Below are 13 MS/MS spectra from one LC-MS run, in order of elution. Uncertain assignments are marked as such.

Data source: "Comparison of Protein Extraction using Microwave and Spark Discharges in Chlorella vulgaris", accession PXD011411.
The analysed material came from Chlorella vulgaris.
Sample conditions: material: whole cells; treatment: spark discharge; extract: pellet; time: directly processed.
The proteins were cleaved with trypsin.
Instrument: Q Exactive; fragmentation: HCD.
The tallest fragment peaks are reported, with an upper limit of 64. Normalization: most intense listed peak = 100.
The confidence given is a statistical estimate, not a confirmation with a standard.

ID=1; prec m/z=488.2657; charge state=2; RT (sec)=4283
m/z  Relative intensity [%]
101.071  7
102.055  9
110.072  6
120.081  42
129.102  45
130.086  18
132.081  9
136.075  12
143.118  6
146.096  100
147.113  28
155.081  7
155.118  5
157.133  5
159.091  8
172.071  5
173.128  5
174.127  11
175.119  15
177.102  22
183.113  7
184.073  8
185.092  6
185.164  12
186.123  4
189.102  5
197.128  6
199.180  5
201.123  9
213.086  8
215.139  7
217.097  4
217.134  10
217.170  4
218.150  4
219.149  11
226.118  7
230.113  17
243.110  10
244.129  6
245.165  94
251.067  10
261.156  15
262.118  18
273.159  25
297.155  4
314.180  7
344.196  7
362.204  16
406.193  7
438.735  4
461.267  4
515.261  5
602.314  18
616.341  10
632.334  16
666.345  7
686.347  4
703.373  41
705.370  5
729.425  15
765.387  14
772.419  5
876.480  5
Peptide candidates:
- [Delta:H(2)C(2)]-VFAGNVTNK: 0.85
- other: 0.15
PTMs: an acetaldehyde adduct on the N-terminus; Share of listed intensity explained: 43%; Organism: Chlorella vulgaris
Interpreted peaks: {"245.165": "a2", "129.102": "y1-H2O", "120.081": "imm. F", "703.373": "y7", "147.113": "y1", "273.159": "b2", "130.086": "y1-NH3", "362.204": "y3", "632.334": "y6", "261.156": "y2", "243.110": "int. AGN", "344.196": "b3", "244.129": "y2-NH3", "515.261": "b5", "461.267": "y4", "686.347": "y7-NH3"}

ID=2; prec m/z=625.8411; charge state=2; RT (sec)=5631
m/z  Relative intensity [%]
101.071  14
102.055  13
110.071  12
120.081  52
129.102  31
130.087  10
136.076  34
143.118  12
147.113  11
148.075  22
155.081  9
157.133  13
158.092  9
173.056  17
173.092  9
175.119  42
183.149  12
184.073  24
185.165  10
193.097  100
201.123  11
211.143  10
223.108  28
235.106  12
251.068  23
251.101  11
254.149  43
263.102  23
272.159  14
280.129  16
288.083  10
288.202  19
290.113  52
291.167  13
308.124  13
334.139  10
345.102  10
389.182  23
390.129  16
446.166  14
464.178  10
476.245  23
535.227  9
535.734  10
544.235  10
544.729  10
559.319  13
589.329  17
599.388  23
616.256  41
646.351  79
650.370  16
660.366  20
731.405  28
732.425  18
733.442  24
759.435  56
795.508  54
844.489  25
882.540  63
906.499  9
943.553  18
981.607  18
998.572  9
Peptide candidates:
- [Carbamidomethyl]-YSVLAALGQSGK: 0.65
- other: 0.35
Interpreted peaks: {"193.097": "a1", "290.113": "b2-H2O", "136.076": "imm. Y", "129.102": "y1-H2O", "731.405": "y8", "844.489": "y9", "389.182": "b3-H2O", "476.245": "y5", "660.366": "y7", "943.553": "y10", "589.329": "y6", "280.129": "a2", "101.071": "imm. Q", "291.167": "y3", "308.124": "b2", "147.113": "y1", "130.087": "y1-NH3"}

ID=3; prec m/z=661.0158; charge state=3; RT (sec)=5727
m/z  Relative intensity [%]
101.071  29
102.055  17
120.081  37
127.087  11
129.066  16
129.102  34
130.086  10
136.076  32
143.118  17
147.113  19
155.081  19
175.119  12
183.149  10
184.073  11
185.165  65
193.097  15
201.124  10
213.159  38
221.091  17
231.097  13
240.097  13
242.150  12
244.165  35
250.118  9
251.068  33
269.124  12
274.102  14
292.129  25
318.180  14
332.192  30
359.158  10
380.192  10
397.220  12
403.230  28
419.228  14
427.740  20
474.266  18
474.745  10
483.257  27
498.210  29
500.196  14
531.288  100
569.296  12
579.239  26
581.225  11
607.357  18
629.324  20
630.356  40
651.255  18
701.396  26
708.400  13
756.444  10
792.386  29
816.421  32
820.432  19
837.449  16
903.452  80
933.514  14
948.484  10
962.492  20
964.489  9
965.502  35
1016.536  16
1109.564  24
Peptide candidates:
- [Delta:H(2)C(2)]-AGNKPITEQISDAVGAAGQK: 0.85
- other: 0.15
PTMs: an acetaldehyde adduct on the N-terminus; Share of listed intensity explained: 54%
Interpreted peaks: {"531.288": "y6", "903.452": "y10", "630.356": "y7", "965.502": "b9", "129.102": "y1-H2O", "816.421": "y9", "332.192": "y3", "101.071": "imm. Q", "403.230": "y4", "483.257": "b9^2+", "701.396": "y8", "147.113": "y1", "155.081": "b2", "607.357": "b6", "474.266": "y5", "102.055": "imm. E", "129.066": "int. GA", "1016.536": "y11", "837.449": "b8", "274.102": "int. SDA", "419.228": "b8^2+", "231.097": "int. TE", "708.400": "b7", "397.220": "b4", "269.124": "b3", "242.150": "int. QI", "569.296": "int. PITEQ", "127.087": "a2", "380.192": "b4-NH3", "948.484": "b9-NH3", "201.124": "int. IS", "130.086": "y1-NH3", "474.745": "b9-NH3^2+", "359.158": "int. TEQ"}

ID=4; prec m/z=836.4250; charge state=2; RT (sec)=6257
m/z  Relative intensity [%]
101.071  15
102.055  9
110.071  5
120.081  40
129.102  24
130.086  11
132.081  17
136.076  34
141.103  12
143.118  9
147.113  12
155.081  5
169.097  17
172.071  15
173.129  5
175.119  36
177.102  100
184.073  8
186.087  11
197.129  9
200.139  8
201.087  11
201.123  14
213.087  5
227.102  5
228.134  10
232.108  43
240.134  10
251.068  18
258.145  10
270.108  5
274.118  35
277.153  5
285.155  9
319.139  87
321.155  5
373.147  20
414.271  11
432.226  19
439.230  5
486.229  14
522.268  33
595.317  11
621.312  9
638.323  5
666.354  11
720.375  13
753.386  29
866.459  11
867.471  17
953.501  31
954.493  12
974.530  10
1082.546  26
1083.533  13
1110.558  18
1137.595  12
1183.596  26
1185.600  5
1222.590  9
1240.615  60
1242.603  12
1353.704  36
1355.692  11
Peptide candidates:
- [Carbamidomethyl]-FNLGTESLSAGVTYR: 0.40
- other: 0.60
Interpreted peaks: {"177.102": "a1", "319.139": "b2", "1240.615": "y12", "120.081": "imm. F", "1353.704": "y13", "175.119": "y1", "136.076": "imm. Y", "953.501": "y9", "753.386": "y7", "1183.596": "y11", "1082.546": "y10", "432.226": "b3", "201.123": "int. SL", "595.317": "y5", "866.459": "y8", "666.354": "y6", "240.134": "int. GVT-H2O", "258.145": "int. GVT", "228.134": "int. NL", "102.055": "imm. E", "285.155": "int. NLG", "1222.590": "y12-H2O", "200.139": "int. NL-CO", "439.230": "y3", "321.155": "y2-NH3", "173.129": "int. SL-CO"}

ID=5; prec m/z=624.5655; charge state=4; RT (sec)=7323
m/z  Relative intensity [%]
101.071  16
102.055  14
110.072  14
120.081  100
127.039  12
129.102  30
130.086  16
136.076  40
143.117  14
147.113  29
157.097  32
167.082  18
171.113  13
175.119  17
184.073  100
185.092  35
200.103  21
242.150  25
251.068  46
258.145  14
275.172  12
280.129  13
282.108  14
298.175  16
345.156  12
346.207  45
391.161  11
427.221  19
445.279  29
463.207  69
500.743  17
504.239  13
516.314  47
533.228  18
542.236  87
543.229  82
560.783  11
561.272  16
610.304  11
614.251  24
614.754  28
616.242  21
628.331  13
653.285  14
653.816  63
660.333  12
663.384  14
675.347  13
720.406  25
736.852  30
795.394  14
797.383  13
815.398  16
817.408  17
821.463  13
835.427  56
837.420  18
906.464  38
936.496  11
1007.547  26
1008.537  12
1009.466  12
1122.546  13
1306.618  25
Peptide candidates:
- SPLENLSEHLADPSVAN[Deamidated]GFAVAQK: 0.90
PTMs: deamidation on N17; Share of listed intensity explained: 51%; Organism: Chlorella vulgaris
Interpreted peaks: {"120.081": "imm. F", "653.816": "b12^2+", "835.427": "y8", "516.314": "y5", "346.207": "y3", "906.464": "y9", "185.092": "b2", "157.097": "a2", "129.102": "y1-H2O", "736.852": "b14-H2O^2+", "147.113": "y1", "445.279": "y4", "242.150": "int. AVA", "1306.618": "b12", "720.406": "y7", "200.103": "int. AQ", "427.221": "b4", "167.082": "b2-H2O", "101.071": "imm. Q", "130.086": "y1-NH3", "298.175": "b3", "110.072": "imm. H", "258.145": "y2-NH3", "663.384": "y6", "143.117": "int. VA-CO", "102.055": "imm. E", "795.394": "b15^2+", "504.239": "b9^2+", "171.113": "int. VA", "275.172": "y2", "391.161": "int. AN[Deamidated]GF", "560.783": "b10^2+"}

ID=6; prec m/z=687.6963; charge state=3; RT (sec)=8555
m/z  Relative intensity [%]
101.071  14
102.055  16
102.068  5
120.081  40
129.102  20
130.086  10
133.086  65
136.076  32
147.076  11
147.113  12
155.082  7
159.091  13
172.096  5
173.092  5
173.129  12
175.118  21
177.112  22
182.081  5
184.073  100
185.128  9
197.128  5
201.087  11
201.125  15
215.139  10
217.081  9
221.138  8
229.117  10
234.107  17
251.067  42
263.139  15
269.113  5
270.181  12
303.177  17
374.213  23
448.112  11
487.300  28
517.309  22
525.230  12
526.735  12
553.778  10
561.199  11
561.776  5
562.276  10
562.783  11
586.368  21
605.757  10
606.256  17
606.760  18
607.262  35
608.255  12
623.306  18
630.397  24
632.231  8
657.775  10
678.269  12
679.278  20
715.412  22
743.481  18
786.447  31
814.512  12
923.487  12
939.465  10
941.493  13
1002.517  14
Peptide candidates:
- VGLLDQLATM[Oxidation]SEAEVLAGAR as its M+1 isotope: 0.90
PTMs: oxidation on M10; Share of listed intensity explained: 22%; Organism: Chlorella vulgaris
Interpreted peaks: {"786.447": "y8", "487.300": "y5", "374.213": "y4", "715.412": "y7", "586.368": "y6", "175.118": "y1", "129.102": "a2", "303.177": "y3", "102.055": "imm. E", "101.071": "imm. Q", "1002.517": "y10", "270.181": "b3"}

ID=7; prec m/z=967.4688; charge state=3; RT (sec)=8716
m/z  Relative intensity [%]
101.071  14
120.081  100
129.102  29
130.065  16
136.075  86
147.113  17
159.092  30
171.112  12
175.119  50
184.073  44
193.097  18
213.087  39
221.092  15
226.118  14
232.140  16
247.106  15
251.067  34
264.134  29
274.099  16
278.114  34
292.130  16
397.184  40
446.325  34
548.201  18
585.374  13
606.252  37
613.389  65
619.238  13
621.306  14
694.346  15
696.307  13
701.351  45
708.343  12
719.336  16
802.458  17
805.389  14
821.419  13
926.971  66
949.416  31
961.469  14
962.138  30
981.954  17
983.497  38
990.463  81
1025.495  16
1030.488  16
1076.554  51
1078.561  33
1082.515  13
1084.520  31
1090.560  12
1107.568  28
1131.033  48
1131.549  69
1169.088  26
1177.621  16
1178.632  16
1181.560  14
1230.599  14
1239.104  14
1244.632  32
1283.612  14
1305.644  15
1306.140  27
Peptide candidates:
- GYGFITPDSGGEDLFVHQTAIVSEGFR as its M+1 isotope: 0.90
PTMs: none; Share of listed intensity explained: 28%; Organism: Chlorella vulgaris
Interpreted peaks: {"120.081": "imm. F", "136.075": "imm. Y", "175.119": "y1", "1131.033": "y21^2+", "278.114": "b3", "1244.632": "y11", "1107.568": "y10", "193.097": "a2", "694.346": "y6", "221.092": "b2", "961.469": "parent-NH3^3+", "621.306": "b6-H2O", "101.071": "imm. Q", "1181.560": "y22^2+", "1082.515": "y20^2+", "1090.560": "y10-NH3"}

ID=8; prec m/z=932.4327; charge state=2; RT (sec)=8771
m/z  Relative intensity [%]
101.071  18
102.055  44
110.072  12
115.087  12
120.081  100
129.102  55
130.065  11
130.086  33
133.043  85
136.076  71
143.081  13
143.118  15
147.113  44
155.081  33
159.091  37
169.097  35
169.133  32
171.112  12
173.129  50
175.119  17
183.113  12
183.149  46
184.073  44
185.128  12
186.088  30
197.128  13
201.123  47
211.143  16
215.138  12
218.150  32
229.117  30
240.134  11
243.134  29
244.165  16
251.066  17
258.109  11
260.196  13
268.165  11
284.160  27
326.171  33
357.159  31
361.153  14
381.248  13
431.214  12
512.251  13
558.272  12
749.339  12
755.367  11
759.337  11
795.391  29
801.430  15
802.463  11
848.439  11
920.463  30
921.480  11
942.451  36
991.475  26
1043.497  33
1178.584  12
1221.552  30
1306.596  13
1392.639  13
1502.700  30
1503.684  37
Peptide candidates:
- SIC[Carbamidomethyl]PVEWLETWDEAK as its M+1 isotope: 0.99
PTMs: carbamidomethylation on C3; Share of listed intensity explained: 37%; Organism: Chlorella vulgaris
Interpreted peaks: {"133.043": "imm. C(cam)", "129.102": "y1-H2O", "173.129": "a2", "201.123": "b2", "147.113": "y1", "102.055": "imm. E", "159.091": "imm. W", "130.086": "y1-NH3", "326.171": "int. PVE", "218.150": "y2", "357.159": "int. C[Carbamidomethyl]PV", "1502.700": "y12", "991.475": "y8", "361.153": "b3", "1306.596": "y10", "512.251": "int. PVEW", "183.113": "b2-H2O", "749.339": "y6"}

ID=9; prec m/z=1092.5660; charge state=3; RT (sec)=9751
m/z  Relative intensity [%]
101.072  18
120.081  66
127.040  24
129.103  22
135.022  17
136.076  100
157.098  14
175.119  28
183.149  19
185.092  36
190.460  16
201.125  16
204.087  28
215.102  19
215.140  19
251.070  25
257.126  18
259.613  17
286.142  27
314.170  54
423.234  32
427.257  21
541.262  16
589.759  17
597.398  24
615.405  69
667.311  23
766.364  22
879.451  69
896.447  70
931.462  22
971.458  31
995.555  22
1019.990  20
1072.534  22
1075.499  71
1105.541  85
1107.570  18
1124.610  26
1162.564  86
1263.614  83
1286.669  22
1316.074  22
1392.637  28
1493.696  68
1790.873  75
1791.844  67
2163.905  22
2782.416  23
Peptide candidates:
- VDVLVNNAAVQYVVPSITETGPEIVEDTFR as its M+1 isotope: 0.99
PTMs: none; Share of listed intensity explained: 56%; Organism: Chlorella vulgaris
Interpreted peaks: {"136.076": "imm. Y", "1162.564": "y10", "1105.541": "y9", "1263.614": "y11", "1790.873": "y16", "879.451": "y7", "1493.696": "y13", "120.081": "imm. F", "314.170": "b3", "185.092": "int. PS", "423.234": "y3", "175.119": "y1", "1392.637": "y12", "667.311": "y5", "766.364": "y6", "995.555": "b10", "1286.669": "b12", "427.257": "b4", "215.140": "int. IT", "215.102": "b2", "101.072": "imm. Q", "157.098": "int. PS-CO"}

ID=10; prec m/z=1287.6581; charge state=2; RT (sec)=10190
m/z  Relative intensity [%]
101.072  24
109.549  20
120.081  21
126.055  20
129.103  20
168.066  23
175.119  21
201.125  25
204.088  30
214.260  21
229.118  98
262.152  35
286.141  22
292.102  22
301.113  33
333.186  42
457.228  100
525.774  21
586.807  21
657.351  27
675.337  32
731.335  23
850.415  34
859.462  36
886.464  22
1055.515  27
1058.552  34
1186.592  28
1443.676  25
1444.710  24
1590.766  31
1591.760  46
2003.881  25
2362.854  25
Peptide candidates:
- DLLDINGQIFQEQAQALNEVASR as its M+2 isotope: 0.65
- DLLDINGQIFQ[Deamidated]EQAQALNEVASR as its M+1 isotope: 0.10
- DLLDINGQIFQEQ[Deamidated]AQALNEVASR as its M+1 isotope: 0.10
- other: 0.15
Organism: Chlorella vulgaris
Interpreted peaks (top candidate): {"457.228": "b4", "229.118": "b2", "1591.760": "y14 13C", "333.186": "y3", "859.462": "y8", "262.152": "y2", "1058.552": "y10", "675.337": "y6", "1590.766": "y14", "201.125": "a2", "101.072": "imm. Q", "120.081": "imm. F", "175.119": "y1"}

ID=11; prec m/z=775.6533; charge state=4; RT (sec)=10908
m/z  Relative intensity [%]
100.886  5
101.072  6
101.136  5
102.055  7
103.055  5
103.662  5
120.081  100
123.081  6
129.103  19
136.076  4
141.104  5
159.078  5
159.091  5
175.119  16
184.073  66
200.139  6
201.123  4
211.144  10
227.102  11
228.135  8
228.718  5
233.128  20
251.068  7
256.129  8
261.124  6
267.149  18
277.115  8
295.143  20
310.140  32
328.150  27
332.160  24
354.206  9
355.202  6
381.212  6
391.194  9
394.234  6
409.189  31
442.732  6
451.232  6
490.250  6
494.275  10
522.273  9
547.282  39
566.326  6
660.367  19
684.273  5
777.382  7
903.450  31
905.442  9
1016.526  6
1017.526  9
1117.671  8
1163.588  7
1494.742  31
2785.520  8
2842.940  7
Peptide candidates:
- FFNIPLTSVSAPETVPYAFLENLGVTDR as its M+2 isotope: 0.90
PTMs: none; Share of listed intensity explained: 69%; Organism: Chlorella vulgaris
Interpreted peaks: {"120.081": "imm. F", "547.282": "y5", "310.140": "int. PET-H2O", "1494.742": "y13", "409.189": "b3", "903.450": "y8", "328.150": "int. PET", "332.160": "int. PYA", "233.128": "int. PY-CO", "295.143": "b2", "660.367": "y6", "267.149": "a2", "175.119": "y1", "227.102": "int. PE", "211.144": "int. IP", "494.275": "a4", "1017.526": "y9 13C", "522.273": "b4", "391.194": "y3", "256.129": "int. SAP", "228.135": "int. NI", "102.055": "imm. E", "1163.588": "y10", "1016.526": "y9", "200.139": "int. NI-CO", "261.124": "int. PY", "159.078": "int. SA", "136.076": "imm. Y", "201.123": "int. TV"}

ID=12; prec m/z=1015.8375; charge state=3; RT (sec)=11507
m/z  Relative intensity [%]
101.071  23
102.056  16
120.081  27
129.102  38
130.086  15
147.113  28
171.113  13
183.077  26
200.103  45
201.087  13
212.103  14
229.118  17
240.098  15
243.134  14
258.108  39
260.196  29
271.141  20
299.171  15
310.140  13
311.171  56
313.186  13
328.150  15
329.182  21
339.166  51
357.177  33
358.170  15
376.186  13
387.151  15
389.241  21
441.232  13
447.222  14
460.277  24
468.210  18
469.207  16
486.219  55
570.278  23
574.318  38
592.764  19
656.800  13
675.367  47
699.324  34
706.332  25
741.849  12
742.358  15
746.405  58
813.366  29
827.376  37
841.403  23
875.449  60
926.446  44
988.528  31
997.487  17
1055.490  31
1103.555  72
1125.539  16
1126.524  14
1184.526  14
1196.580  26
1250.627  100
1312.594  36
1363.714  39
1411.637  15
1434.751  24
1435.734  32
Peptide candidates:
- EAGVEPTELEEQVAQALFDLEATNAELK as its M+1 isotope: 0.99
PTMs: none; Share of listed intensity explained: 80%; Organism: Chlorella vulgaris
Interpreted peaks: {"1250.627": "y11", "1103.555": "y10", "875.449": "y8", "746.405": "y7", "486.219": "b5", "339.166": "b4-H2O", "675.367": "y6", "200.103": "int. AQ", "926.446": "b9", "258.108": "b3", "1363.714": "y12", "574.318": "y5", "129.102": "y1-H2O", "1312.594": "b12", "699.324": "int. PTELEE", "357.177": "b4", "988.528": "y9", "1055.490": "b10", "813.366": "b8", "260.196": "y2", "147.113": "y1", "120.081": "imm. F", "183.077": "b2-H2O", "460.277": "y4", "1434.751": "y13", "570.278": "int. PTELE", "101.071": "imm. Q", "389.241": "y3", "329.182": "y6-H2O^2+", "271.141": "int. AQA", "468.210": "b5-H2O", "229.118": "int. VE", "102.056": "a1", "387.151": "int. EEQ", "240.098": "b3-H2O", "299.171": "int. QVA", "328.150": "int. EPT", "358.170": "int. ATNA", "130.086": "y1-NH3", "447.222": "int. ALFD", "1184.526": "b11", "243.134": "int. EL", "441.232": "int. PTEL", "376.186": "int. LFD", "201.087": "b2", "310.140": "int. EPT-H2O", "171.113": "int. VA", "313.186": "int. QAL"}

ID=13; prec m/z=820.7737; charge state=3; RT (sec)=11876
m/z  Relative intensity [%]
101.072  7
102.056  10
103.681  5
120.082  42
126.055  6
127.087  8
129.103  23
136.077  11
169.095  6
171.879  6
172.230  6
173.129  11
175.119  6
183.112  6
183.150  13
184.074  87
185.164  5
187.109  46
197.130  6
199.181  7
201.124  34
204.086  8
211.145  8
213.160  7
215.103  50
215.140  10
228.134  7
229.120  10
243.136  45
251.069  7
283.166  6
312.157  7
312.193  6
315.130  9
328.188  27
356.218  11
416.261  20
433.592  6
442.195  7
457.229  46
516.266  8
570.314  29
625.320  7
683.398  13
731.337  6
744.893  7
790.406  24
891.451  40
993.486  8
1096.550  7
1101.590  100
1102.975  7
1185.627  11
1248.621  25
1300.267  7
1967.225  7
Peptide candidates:
- DVLELLIDAAGVM[Oxidation]PLTSTADALGR as its M+3 isotope: 0.90
PTMs: oxidation on M13; Share of listed intensity explained: 64%; Organism: Chlorella vulgaris
Interpreted peaks: {"1101.590": "y11", "215.103": "b2", "187.109": "a2", "457.229": "b4", "243.136": "int. LE", "891.451": "y9", "201.124": "int. ID-CO", "570.314": "b5", "328.188": "b3", "1248.621": "y12", "790.406": "y8", "416.261": "y4", "183.150": "int. PL-CO", "683.398": "b6", "356.218": "int. LEL", "215.140": "int. LT", "102.056": "imm. E", "229.120": "int. ID", "315.130": "int. DAAG", "211.145": "int. PL", "213.160": "int. VL", "228.134": "int. AGV", "175.119": "y1", "312.193": "int. PLT", "197.130": "int. LT-H2O", "185.164": "int. VL-CO"}